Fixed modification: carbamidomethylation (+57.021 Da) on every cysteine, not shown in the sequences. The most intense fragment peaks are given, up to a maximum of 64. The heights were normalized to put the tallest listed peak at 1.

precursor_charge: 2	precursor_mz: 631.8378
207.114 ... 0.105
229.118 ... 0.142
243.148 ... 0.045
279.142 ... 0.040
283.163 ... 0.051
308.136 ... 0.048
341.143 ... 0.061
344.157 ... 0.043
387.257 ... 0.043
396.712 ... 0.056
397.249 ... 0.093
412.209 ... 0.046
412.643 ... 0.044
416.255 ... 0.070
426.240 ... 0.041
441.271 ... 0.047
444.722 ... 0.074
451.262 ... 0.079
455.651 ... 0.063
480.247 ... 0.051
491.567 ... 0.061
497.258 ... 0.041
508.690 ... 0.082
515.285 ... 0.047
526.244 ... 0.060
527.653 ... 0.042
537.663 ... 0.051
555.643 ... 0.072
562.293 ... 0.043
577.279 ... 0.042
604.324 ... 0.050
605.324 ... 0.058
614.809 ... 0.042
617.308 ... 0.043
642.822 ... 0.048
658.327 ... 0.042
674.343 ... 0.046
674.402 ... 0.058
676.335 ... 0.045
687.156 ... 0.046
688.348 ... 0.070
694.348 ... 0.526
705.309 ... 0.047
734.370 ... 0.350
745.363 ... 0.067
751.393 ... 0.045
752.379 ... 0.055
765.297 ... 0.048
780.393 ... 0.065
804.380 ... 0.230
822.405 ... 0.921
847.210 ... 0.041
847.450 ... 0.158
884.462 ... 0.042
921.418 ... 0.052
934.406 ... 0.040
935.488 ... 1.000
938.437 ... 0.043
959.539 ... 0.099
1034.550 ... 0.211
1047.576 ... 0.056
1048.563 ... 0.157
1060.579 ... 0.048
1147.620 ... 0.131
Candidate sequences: {"DLVIQNEYLR": "99%"}
Modifications: none | Formula: C56H91N15O18 | Monoisotopic mass: 1261.6667 Da | Mass error: -4.4 ppm | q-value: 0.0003 | Measured neutral mass: 1261.661 Da | Order taken from the database: N6-E7, Y8-R10
Fragment assignments: y3+ = 451.262 | y5+ = 694.348 | y6+ = 822.405 | y7+ = 935.488 | y8+ = 1034.550 | y9+ = 1147.620 | b2+ = 229.118 | b4+ = 441.271 | y4-H2O+ = 562.293 | y5-H2O+ = 676.335 | y6-H2O+ = 804.380

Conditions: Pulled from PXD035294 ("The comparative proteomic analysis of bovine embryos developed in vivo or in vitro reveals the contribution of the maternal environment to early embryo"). The sample analysed here came from Bos taurus. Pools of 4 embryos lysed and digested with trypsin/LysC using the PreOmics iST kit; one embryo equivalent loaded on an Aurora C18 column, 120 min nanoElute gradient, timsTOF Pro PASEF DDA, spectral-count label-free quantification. The enzyme used for digestion was trypsin. Instrument of acquisition: timsTOF.